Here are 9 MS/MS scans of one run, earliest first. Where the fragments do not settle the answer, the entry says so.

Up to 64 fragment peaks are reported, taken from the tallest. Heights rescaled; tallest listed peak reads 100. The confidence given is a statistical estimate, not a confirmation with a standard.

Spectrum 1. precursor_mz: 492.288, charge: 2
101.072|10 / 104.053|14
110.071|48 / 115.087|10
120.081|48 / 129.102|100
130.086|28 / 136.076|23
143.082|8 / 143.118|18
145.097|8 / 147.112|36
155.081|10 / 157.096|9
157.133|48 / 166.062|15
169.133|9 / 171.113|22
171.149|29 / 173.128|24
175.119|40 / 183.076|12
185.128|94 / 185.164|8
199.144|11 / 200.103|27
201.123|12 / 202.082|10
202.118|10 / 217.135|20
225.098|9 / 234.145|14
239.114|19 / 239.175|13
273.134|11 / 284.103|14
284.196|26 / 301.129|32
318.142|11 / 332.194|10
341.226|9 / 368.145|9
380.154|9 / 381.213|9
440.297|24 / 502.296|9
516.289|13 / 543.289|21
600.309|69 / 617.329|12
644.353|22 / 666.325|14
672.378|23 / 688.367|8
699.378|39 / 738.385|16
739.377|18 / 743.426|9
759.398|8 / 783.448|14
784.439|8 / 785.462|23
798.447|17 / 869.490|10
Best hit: IAVVGPNGAGK picked at isotope +1
ID confidence: confident, 99%
Other candidates: none close
Theoretical neutral mass: 981.5607 Da | Share of listed intensity explained: 37%
Assigned peaks: {"129.102": "y1-H2O", "185.128": "b2", "600.309": "y7", "157.133": "a2", "699.378": "y8", "147.112": "y1", "130.086": "y1-NH3", "284.196": "b3", "543.289": "y6", "798.447": "y9", "332.194": "y4", "869.490": "y10"}

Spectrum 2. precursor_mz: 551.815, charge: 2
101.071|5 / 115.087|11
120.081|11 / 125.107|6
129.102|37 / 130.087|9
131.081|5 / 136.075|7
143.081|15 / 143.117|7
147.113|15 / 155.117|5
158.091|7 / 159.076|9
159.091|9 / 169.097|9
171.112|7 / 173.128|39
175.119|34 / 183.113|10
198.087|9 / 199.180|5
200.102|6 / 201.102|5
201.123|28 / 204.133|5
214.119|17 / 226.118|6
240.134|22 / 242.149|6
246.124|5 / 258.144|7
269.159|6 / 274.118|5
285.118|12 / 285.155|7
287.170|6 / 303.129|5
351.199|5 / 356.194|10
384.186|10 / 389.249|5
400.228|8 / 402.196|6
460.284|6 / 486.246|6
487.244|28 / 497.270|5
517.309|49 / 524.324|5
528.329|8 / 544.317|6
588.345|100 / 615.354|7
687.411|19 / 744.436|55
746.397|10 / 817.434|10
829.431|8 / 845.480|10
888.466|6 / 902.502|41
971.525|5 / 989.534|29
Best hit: unidentified

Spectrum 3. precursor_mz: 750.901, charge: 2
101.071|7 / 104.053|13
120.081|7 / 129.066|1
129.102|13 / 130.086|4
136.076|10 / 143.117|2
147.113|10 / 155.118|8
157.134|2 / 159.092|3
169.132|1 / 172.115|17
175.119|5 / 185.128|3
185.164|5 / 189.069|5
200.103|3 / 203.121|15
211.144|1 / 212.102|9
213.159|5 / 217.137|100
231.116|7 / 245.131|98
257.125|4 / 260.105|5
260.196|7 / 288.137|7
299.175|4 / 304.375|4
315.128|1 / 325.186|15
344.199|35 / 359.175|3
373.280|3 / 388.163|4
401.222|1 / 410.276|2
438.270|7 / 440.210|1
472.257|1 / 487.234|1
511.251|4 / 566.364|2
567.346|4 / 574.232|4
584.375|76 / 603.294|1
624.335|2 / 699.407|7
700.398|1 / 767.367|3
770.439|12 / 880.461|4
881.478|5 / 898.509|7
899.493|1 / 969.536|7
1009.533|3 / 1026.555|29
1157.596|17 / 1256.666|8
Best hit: MIVMGAQADPNLLK
ID confidence: leaning, 75%
Other candidates: none close
Assigned peaks: {"217.137": "a2", "245.131": "b2", "584.375": "y5", "344.199": "b3", "1026.555": "y10", "1157.596": "y11", "325.186": "int(PNL)", "203.121": "int(VM-CO)", "104.053": "immonium M", "129.102": "y1-H2O", "770.439": "y7", "147.113": "y1", "212.102": "int(PN)", "1256.666": "y12", "231.116": "int(VM)", "260.196": "y2", "699.407": "y6", "969.536": "y9", "288.137": "int(VMG)", "101.071": "immonium Q", "438.270": "int(PNLL)", "881.478": "y8-NH3", "213.159": "int(IV)", "260.105": "int(MGA)", "185.164": "int(IV-CO)", "189.069": "int(MG)", "130.086": "y1-NH3", "567.346": "y5-NH3", "388.163": "int(MGAQ)", "257.125": "int(GAQ)", "373.280": "y3", "200.103": "int(AQ)", "359.175": "int(VMGA)", "1009.533": "y10-NH3", "440.210": "int(DPNL)", "401.222": "int(IVMG)", "315.128": "int(QAD)", "129.066": "int(GA)", "603.294": "b6"}

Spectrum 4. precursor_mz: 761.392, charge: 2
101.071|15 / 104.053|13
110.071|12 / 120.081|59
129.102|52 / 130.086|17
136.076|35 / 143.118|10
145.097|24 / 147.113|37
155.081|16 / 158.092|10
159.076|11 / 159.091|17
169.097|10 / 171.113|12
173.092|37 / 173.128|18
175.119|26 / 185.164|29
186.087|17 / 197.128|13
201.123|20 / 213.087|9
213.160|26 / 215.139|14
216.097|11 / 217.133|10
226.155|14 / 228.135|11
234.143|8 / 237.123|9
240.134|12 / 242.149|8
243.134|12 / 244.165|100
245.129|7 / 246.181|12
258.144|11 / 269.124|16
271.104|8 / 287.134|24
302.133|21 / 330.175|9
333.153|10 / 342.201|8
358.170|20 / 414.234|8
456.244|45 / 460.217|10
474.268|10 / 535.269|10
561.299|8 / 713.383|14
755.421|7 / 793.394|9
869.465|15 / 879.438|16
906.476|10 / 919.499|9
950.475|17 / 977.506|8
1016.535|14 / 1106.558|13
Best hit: TAEIEALTSEIESK picked at isotope +1
ID confidence: confident, 99%
Other candidates: none close
Theoretical neutral mass: 1519.7617 Da | Share of listed intensity explained: 22%
Assigned peaks: {"129.102": "y1-H2O", "147.113": "y1", "173.092": "b2", "145.097": "a2", "302.133": "b3", "130.086": "y1-NH3", "155.081": "b2-H2O", "1106.558": "y10", "906.476": "y8", "793.394": "y7", "977.506": "y9", "234.143": "y2"}

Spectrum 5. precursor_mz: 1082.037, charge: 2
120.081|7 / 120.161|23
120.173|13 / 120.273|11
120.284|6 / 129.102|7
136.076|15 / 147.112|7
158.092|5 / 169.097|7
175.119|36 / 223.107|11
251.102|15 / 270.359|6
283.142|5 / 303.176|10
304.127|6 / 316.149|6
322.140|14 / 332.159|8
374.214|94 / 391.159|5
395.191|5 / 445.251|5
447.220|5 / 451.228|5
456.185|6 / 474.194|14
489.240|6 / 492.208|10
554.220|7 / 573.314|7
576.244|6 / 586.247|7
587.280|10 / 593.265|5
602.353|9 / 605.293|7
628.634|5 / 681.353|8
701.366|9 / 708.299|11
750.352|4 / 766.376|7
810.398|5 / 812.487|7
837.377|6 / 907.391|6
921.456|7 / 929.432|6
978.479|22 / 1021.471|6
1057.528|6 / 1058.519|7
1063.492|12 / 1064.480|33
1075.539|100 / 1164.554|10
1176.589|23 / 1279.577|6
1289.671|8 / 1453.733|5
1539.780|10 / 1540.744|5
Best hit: SYASTISYLTPPAENSGLYK picked at isotope +1
ID confidence: confident, 99%
Other candidates: none close
Theoretical neutral mass: 2161.0579 Da | Share of listed intensity explained: 37%
Assigned peaks: {"1075.539": "y10", "1176.589": "y11", "978.479": "y9", "136.076": "immonium Y", "251.102": "b2", "322.140": "b3", "223.107": "a2", "492.208": "b5-H2O", "681.353": "y6", "1289.671": "y12", "129.102": "y1-H2O", "1058.519": "y10-NH3", "147.112": "y1", "605.293": "b6-H2O", "1057.528": "y10-H2O", "304.127": "b3-H2O", "395.191": "int(PPAE)", "810.398": "y7", "391.159": "b4-H2O"}

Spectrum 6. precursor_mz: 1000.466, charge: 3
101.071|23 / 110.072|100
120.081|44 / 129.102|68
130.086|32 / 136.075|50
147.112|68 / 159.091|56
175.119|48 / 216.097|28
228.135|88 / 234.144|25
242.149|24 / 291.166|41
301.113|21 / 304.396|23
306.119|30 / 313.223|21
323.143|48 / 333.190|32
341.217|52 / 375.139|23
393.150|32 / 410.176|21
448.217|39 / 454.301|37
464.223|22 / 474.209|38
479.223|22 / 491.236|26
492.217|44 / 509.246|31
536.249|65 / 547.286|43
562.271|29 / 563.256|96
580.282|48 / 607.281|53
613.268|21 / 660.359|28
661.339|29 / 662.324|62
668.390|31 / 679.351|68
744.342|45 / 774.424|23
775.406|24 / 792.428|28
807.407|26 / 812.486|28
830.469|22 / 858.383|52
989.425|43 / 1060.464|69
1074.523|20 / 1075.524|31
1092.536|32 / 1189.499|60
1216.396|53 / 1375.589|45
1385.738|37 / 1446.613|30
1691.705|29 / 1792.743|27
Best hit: QGHSVAVIGDGAITGGMAWEAMNHAGGMGSK picked at isotope +2
ID confidence: confident, 99%
Other candidates: none close
Theoretical neutral mass: 2996.3691 Da | Share of listed intensity explained: 70%
Assigned peaks: {"110.072": "immonium H", "563.256": "b6-NH3", "1060.464": "y11", "129.102": "y1-H2O", "147.112": "y1", "679.351": "b7", "536.249": "y6", "662.324": "b7-NH3", "1189.499": "y12", "159.091": "immonium W", "607.281": "y7", "341.217": "int(AVIG)", "858.383": "y9", "580.282": "b6", "323.143": "b3", "1375.589": "y13", "744.342": "y8", "492.217": "b5-NH3", "989.425": "y10", "291.166": "y3", "130.086": "y1-NH3", "1092.536": "b12", "393.150": "b4-NH3", "509.246": "b5", "1075.524": "b12-NH3", "306.119": "b3-NH3", "1446.613": "y14", "562.271": "b6-H2O", "661.339": "b7-H2O", "1691.705": "y17", "792.428": "b8", "216.097": "int(TGG)", "1792.743": "y18", "491.236": "b5-H2O", "234.144": "y2", "242.149": "int(GAI)", "775.406": "b8-NH3", "774.424": "b8-H2O", "101.071": "a1", "479.223": "y5", "410.176": "b4", "301.113": "int(GDGA)", "1074.523": "b12-H2O"}

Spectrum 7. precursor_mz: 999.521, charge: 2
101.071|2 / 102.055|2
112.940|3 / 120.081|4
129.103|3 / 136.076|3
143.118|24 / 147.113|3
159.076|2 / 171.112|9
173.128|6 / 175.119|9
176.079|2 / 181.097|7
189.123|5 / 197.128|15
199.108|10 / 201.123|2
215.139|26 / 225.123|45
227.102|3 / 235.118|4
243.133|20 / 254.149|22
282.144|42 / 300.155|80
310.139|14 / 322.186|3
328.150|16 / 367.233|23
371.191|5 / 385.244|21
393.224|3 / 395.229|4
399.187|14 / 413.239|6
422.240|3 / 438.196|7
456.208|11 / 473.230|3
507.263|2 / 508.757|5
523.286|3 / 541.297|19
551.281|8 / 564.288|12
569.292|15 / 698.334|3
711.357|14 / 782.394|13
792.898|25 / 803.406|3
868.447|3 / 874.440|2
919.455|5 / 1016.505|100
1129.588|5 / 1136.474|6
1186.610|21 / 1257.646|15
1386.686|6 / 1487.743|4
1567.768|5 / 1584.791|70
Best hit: EIGIPTEAGLPHAFGNAFR picked at isotope +1
ID confidence: confident, 99%
Other candidates: none close
Theoretical neutral mass: 1996.0167 Da | Share of listed intensity explained: 82%
Assigned peaks: {"1016.505": "y9", "300.155": "b3", "1584.791": "y15", "225.123": "b2-H2O", "282.144": "b3-H2O", "215.139": "a2", "792.898": "y15++", "143.118": "int(IG-CO)", "1186.610": "y11", "385.244": "a4", "243.133": "b2", "328.150": "int(PTE)", "1257.646": "y12", "569.292": "int(PTEAGL)", "310.139": "int(PTE-H2O)", "399.187": "int(PTEA)", "711.357": "y6", "782.394": "y7", "564.288": "y5", "456.208": "int(PTEAG)", "199.108": "int(PT)", "175.119": "y1", "171.112": "int(IG)", "181.097": "int(PT-H2O)", "413.239": "b4", "1386.686": "y13", "919.455": "y8", "1129.588": "y10", "508.757": "y9++", "371.191": "int(EAGL)", "1567.768": "y15-NH3", "235.118": "int(PH)", "1487.743": "y14", "395.229": "b4-H2O", "120.081": "immonium F", "393.224": "y3", "322.186": "y2", "868.447": "b9", "102.055": "a1", "507.263": "y4"}

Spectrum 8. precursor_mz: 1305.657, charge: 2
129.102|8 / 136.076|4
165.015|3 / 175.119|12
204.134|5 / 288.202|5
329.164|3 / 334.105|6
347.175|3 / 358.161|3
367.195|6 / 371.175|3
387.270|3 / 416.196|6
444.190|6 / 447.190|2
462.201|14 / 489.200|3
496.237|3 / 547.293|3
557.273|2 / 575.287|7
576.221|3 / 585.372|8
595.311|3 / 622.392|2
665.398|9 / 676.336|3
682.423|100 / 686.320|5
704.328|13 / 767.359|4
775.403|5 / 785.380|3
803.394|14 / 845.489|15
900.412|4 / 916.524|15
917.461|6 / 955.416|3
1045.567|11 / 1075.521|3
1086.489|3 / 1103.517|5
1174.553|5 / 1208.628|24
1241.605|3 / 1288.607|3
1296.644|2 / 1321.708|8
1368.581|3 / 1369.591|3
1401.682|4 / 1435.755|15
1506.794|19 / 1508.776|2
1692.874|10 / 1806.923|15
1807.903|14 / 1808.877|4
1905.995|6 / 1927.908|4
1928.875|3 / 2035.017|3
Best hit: KSMDLEVNWANIYEAYPPTVIR picked at isotope +1
ID confidence: confident, 99%
Other candidates: none close
Theoretical neutral mass: 2608.2996 Da | Share of listed intensity explained: 82%
Assigned peaks: {"682.423": "y6", "1208.628": "y10", "1506.794": "y13", "845.489": "y7", "1806.923": "y15", "1435.755": "y12", "916.524": "y8", "462.201": "b4", "803.394": "b7", "704.328": "b6", "175.119": "y1", "1045.567": "y9", "1692.874": "y14", "665.398": "y6-NH3", "585.372": "y5", "1321.708": "y11", "575.287": "b5", "334.105": "int(SMD)", "1905.995": "y16", "444.190": "b4-H2O", "1103.517": "b9", "288.202": "y2", "686.320": "b6-H2O", "775.403": "a7", "1174.553": "b10", "1401.682": "b12", "900.412": "b8-NH3", "136.076": "immonium Y", "785.380": "b7-H2O", "347.175": "b3", "1288.607": "b11", "2035.017": "y17", "387.270": "y3", "358.161": "int(DLE)", "1075.521": "a9", "547.293": "a5", "676.336": "a6", "329.164": "b3-H2O", "489.200": "int(MDLE)", "1086.489": "b9-NH3", "557.273": "b5-H2O", "1296.644": "precursor-NH3++", "447.190": "int(SMDL)"}

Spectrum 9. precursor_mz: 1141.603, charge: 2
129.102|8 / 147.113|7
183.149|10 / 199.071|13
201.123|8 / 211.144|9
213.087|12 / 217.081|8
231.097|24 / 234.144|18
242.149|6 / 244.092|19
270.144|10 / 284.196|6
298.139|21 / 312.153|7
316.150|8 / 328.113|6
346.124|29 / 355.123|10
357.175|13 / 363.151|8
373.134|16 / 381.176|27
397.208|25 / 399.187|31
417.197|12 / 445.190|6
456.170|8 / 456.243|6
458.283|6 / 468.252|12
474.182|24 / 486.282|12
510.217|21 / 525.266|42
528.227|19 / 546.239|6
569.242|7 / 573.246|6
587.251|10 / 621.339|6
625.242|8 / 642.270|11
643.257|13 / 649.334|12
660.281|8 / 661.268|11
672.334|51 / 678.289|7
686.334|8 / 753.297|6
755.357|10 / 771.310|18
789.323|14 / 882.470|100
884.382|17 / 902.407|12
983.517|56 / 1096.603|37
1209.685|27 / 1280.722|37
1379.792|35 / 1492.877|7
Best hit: ESVTEDQIVALLTPIFGAYSK picked at isotope +1
ID confidence: confident, 99%
Other candidates: none close
Theoretical neutral mass: 2280.1889 Da | Share of listed intensity explained: 80%
Assigned peaks: {"882.470": "y8", "983.517": "y9", "672.334": "y6", "525.266": "y5", "1096.603": "y10", "1280.722": "y12", "1379.792": "y13", "399.187": "b4-H2O", "346.124": "int(TED)", "1209.685": "y11", "397.208": "y3", "474.182": "int(TEDQ)", "231.097": "int(TE)", "298.139": "b3-H2O", "528.227": "b5-H2O", "244.092": "int(DQ)", "234.144": "y2", "771.310": "b7-H2O", "373.134": "int(EDQ)", "789.323": "b7", "357.175": "int(DQI)", "643.257": "b6-H2O", "199.071": "b2-H2O", "902.407": "b8", "417.197": "b4", "213.087": "int(TE-H2O)", "649.334": "int(PIFGAY)", "661.268": "b6", "355.123": "int(EDQ-H2O)", "183.149": "int(PI-CO)", "211.144": "int(PI)", "217.081": "b2", "201.123": "int(VT)", "129.102": "y1-H2O", "316.150": "b3", "1492.877": "y14", "147.113": "y1", "328.113": "int(TED-H2O)", "284.196": "int(IVA)", "546.239": "b5", "445.190": "int(VTED)", "242.149": "int(QI)", "456.243": "int(DQIV)"}

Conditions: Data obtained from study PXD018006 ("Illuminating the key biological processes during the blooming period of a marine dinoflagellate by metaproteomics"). Taxon: Prorocentrum donghaiense. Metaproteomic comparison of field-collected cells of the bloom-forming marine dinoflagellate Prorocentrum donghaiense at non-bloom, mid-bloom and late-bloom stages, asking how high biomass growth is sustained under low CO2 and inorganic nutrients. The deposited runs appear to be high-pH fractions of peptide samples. Experimental condition: material: cells (field phytoplankton); setting: coastal sea, dinoflagellate bloom area; extract: tryptic peptides, high-pH reversed-phase fraction. Digestion was done with trypsin. Instrument and fragmentation method: Q Exactive HF, HCD.